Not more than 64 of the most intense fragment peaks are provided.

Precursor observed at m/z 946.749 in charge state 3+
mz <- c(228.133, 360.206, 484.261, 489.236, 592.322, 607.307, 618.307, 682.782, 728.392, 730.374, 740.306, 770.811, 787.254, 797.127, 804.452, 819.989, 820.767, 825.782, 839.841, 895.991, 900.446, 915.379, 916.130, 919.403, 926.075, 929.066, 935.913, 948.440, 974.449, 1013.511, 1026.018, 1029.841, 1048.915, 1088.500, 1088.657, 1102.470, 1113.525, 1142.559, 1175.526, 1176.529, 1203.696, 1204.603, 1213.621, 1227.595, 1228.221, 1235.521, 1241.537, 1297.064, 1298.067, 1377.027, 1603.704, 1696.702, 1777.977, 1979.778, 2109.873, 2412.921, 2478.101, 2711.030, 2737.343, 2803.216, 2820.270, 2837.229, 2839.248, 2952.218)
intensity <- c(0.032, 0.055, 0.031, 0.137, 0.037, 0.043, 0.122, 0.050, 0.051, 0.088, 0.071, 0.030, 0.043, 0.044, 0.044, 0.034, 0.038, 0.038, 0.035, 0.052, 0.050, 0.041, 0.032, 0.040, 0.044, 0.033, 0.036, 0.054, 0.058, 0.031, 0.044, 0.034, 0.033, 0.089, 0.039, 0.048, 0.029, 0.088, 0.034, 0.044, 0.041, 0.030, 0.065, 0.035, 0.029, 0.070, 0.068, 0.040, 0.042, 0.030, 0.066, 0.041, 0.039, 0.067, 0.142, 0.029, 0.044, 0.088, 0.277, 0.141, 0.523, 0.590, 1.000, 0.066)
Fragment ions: 360.206 -> y3, 489.236 -> y4, 607.307 -> b11^2+, 682.782 -> y11^2+, 728.392 -> b6, 730.374 -> y6, 839.841 -> y14-H2O^2+, 900.446 -> b8, 974.449 -> y8, 1013.511 -> b9, 1088.500 -> y9, 1102.470 -> b19-H2O^2+, 1142.559 -> b10, 1175.526 -> b20^2+, 1213.621 -> b11, 1235.521 -> y10, 1297.064 -> b22^2+, 1603.704 -> b14, 1696.702 -> y14
Rank 1: ELRETVGDLEAM(+15.99)NEM(+15.99)NDELQENAR 0.99
Elemental formula: C112H184N34O48S2 | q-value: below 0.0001 | Protein match: Dynactin subunit 1 (DCTN1, Q14203) | Protein positions: 456-479 | Protein's organism: Homo sapiens | Residues whose order the peaks leave open: E1-V6, G7-D8, M12-N13, D17-E18, L19-Q20, A23-R24

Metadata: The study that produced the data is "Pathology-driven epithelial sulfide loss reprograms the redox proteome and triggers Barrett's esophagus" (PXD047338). Species of origin: Homo sapiens. The sample: material: esophageal biopsy. Protease used: trypsin. Tandem mass spectra were obtained on timsTOF Pro 2.